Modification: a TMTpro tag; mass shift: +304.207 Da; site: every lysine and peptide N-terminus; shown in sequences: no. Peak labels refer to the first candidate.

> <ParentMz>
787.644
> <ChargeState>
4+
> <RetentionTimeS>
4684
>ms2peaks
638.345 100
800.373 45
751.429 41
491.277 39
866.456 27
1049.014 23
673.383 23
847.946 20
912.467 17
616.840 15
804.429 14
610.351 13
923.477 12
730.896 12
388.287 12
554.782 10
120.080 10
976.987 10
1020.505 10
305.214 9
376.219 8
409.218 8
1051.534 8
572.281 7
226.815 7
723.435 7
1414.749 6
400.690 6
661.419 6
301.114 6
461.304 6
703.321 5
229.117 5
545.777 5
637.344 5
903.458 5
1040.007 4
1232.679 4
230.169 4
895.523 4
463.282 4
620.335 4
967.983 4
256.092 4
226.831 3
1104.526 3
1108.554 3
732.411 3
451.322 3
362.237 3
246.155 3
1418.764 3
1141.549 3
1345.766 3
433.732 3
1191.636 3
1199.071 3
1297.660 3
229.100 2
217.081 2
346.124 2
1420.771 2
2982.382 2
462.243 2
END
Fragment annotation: 246.16 is y2, 409.22 is y3, 572.28 is y4, 703.32 is y5, 800.37 is y6, 400.69 is y6^2+, 1232.68 is y7, 616.84 is y7^2+, 1345.77 is y8, 673.38 is y8^2+, 730.90 is y9^2+, 804.43 is y10^2+, 847.95 is y11^2+, 912.47 is y12^2+, 976.99 is y13^2+, 1020.51 is y14^2+, 1049.01 is y15^2+, 1141.55 is y17^2+, 1199.07 is y18^2+, 362.24 is b1, 491.28 is b2, 638.35 is b3, 751.43 is b4, 866.46 is b5, 923.48 is b6, 1051.53 is b7, 1108.55 is b8, 903.46 is y12-H2O^2+, 967.98 is y13-H2O^2+, 1040.01 is y15-H2O^2+, 1104.53 is y16-NH3^2+, 620.34 is b3-H2O, 463.28 is a2, 610.35 is a3, 723.44 is a4, 217.08 is int(SE), 229.10 is int(PM), 229.12 is int(ID), 301.11 is int(DGQ), 346.12 is int(SEE), 661.42 is int(DIK), 120.08 is immonium F, 305.21 is whole tag
Leading candidate: GEFIDGQGSEESFDIKPMYYAR, confident, 99%
Modifications: only the fixed ones | Explained intensity: 85% | Backbone bonds with an ion: 20 of 21 | Protein: Pmm protein (pmm, Q6MRQ8) | Observed mass: 3146.547 Da | Order not shown by the fragments: A21-R22

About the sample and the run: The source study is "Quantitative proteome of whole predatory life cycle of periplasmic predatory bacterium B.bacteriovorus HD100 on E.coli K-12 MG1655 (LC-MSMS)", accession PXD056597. The material is from Bdellovibrio bacteriovorus HD100. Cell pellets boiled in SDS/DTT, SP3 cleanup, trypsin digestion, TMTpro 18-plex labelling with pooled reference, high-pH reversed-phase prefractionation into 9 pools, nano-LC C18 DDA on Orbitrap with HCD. The sample: strain: HD100 and K-12 MG1655; material: cell pellet; genotype: wild type; medium: Ca/HEPES buffer. Proteins were cut into peptides with trypsin. Spectra from Orbitrap Fusion Lumos.